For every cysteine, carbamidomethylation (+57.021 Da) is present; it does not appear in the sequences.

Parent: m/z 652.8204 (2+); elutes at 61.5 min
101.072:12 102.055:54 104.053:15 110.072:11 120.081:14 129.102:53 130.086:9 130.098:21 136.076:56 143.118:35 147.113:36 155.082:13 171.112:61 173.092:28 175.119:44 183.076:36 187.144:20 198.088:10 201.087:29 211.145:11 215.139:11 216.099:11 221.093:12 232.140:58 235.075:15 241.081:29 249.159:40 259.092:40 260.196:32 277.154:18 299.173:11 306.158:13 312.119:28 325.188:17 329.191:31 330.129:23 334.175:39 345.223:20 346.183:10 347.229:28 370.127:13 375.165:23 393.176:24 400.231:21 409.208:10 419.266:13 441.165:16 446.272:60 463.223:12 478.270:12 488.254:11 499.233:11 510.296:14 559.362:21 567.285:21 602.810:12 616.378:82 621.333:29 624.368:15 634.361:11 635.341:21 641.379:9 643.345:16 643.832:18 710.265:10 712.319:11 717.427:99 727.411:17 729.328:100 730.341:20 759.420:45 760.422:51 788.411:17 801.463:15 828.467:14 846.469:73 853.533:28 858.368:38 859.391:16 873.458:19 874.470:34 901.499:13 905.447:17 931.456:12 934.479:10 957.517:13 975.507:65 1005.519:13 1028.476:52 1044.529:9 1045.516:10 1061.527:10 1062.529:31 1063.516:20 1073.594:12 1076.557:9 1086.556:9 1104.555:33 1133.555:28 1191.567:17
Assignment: EAEEETGLTIGR - 99%
Monoisotopic mass: 1303.6256 Da
Cleavages seen: 10 of 11
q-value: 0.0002
Measured neutral mass: 1303.626 Da
What each peak is: 175.119 [y1] | 232.140 [y2] | 345.223 [y3] | 446.272 [y4] | 559.362 [y5] | 616.378 [y6] | 717.427 [y7] | 846.469 [y8] | 975.507 [y9] | 488.254 [y9^2] | 1104.555 [y10] | 201.087 [b2] | 330.129 [b3] | 828.467 [y8-18] | 1086.556 [y10-18] | 183.076 [b2-18] | 312.119 [b3-18] | 441.165 [b4-18] | 102.055 [a1] | 173.092 [a2]
Looks chimeric with: IYGIEPGNDGNR [z=2] - 277.154 [b2] | 334.175 [b3] | 346.183 [y3] | 729.328 [y7] | 858.368 [y8] | 1028.476 [y10]

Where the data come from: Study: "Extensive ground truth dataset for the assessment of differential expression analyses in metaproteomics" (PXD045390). The protein sample was treated with trypsin for digestion. Acquisition details: instrument Orbitrap Exploris 480, fragmentation HCD.